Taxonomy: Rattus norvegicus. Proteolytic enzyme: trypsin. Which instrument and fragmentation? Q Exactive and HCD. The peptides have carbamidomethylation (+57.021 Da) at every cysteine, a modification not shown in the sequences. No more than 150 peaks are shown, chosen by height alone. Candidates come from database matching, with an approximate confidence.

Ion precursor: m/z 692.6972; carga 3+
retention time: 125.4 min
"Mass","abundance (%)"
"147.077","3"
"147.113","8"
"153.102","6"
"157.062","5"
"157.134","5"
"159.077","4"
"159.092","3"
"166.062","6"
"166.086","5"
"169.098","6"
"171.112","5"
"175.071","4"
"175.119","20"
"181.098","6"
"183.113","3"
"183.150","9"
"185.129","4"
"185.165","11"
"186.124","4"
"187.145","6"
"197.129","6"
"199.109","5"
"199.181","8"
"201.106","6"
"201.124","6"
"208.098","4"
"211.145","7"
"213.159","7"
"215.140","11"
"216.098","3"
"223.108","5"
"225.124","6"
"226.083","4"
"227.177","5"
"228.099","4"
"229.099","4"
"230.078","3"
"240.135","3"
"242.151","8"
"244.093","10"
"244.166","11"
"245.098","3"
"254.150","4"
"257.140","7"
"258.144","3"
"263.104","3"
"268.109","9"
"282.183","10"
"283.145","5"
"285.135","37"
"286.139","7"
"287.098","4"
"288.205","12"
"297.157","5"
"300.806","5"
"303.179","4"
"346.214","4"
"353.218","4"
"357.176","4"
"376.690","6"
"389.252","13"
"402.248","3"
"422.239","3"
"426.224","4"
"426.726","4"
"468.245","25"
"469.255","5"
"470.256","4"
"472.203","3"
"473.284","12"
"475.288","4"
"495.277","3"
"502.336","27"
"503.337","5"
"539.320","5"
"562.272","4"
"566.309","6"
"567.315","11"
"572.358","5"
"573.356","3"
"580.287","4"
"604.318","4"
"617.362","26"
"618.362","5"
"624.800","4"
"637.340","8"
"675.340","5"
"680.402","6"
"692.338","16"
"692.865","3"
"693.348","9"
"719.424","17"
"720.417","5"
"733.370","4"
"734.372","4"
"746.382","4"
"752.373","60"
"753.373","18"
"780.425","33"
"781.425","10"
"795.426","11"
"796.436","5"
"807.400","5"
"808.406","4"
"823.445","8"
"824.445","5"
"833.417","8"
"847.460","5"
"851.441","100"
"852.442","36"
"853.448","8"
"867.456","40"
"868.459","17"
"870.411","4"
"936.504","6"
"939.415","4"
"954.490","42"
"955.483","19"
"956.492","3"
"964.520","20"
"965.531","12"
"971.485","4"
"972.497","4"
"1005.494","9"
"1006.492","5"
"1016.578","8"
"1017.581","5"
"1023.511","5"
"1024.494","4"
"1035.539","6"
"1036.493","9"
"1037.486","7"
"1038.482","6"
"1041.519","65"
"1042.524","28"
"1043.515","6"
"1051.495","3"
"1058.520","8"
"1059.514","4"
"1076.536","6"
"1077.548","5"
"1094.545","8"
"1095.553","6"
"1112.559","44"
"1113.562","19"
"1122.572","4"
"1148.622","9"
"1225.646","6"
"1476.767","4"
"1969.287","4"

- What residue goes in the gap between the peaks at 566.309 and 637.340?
  The gap is 71.031, which matches alanine (A), residue mass 71.037.

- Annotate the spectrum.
  851.441 b(8), 1041.519 y(9), 752.373 b(7), 1112.559 y(10), 954.490 y(8), 867.456 y(7), 285.135 b(2), 852.442 b(8) M+1, 780.425 y(6), 1042.524 y(9) M+1, 502.336 y(4), 617.362 y(5), 468.245 int PLAAD, 964.520 b(9), 175.119 y(1), 1113.562 y(10) M+1, 753.373 b(7) M+1, 868.459 y(7) M+1, 389.252 y(3), 965.531 b(9) M+1, 288.205 y(2), 185.165 int VL-CO, 215.140 int LT, 567.315 int PLAADV, 781.425 y(6) M+1, 282.183 int PLA, 183.150 int PL-CO, 1094.545 y(10)-H2O, 853.448 b(8) M+2, 823.445 a(8), 637.340 b(6), 211.145 int PL, 257.140 a(2), 286.139 int ADV, 213.159 int VL, 566.309 b(5), 1225.646 y(11), 197.129 int LT-H2O, 187.145 int LT-CO, 376.690 b(7)²⁺, 1095.553 y(10)-H2O M+1, 157.134 int LA-CO, 1023.511 y(9)-H2O, 503.337 y(4) M+1, 157.062 int SS-H2O, 824.445 a(8) M+1, 618.362 y(5) M+1, 604.318 y(11)-H2O²⁺, 353.218 int PLAA, 185.129 int LA, 1024.494 y(9)-NH3, 159.077 int AS, 357.176 int AADV, 175.071 int SS, 426.224 b(8)²⁺, 186.124 y(3)-H2O²⁺, 147.077 int SS-CO, 495.277 b(4)

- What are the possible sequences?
  FHPLAADVLASSSYDLTIR
How sure: 0.99

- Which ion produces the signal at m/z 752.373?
  m/z 752.373 is b(7): the first 7 residues (FHPLAAD), charge 1+.